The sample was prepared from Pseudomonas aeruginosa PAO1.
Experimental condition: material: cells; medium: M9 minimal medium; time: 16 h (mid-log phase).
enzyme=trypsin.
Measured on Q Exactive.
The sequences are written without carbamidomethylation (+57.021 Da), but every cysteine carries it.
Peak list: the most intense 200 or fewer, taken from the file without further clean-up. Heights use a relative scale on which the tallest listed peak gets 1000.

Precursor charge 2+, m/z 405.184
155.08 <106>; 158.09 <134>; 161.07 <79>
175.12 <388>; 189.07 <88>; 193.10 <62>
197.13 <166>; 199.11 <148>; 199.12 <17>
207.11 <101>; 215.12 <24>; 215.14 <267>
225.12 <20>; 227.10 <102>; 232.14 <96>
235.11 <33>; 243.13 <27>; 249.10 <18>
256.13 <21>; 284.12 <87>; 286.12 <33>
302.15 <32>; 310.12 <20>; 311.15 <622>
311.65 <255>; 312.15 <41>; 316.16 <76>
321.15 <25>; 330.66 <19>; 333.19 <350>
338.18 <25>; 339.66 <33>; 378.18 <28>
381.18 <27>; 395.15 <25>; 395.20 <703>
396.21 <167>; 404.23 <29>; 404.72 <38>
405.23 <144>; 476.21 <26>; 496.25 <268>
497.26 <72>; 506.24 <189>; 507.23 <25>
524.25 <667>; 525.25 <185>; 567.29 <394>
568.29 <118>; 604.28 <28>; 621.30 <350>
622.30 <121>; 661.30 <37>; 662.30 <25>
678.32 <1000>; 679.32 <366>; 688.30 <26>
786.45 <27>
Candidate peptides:
* MGPEGYR	high, 99%
Modifications: none
Molecular formula: C34H52N10O11S
Monoisotopic mass: 808.3538 Da
Bonds covered: 6 of 6
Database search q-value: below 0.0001
Residues whose order the peaks leave open: none
Annotated peaks: 678.32 (y6) | 395.20 (y3) | 524.25 (y4) | 311.15 (y5++) | 175.12 (y1) | 679.32 (y6 isotope) | 621.30 (y5) | 311.65 (y5++ isotope) | 506.24 (y4-H2O) | 525.25 (y4 isotope) | 396.21 (y3 isotope) | 199.11 (internal PE-CO) | 158.09 (y1-NH3) | 622.30 (y5 isotope) | 155.08 (internal GP) | 227.10 (internal PE) | 189.07 (b2) | 284.12 (internal GPE) | 161.07 (a2) | 312.15 (y5++ 2nd isotope) | 661.30 (y6-NH3) | 286.12 (b3) | 339.66 (y6++) | 302.15 (y5-H2O++) | 378.18 (y3-NH3) | 604.28 (y5-NH3) | 338.18 (y2) | 662.30 (y6-NH3 isotope) | 321.15 (y2-NH3) | 330.66 (y6-H2O++)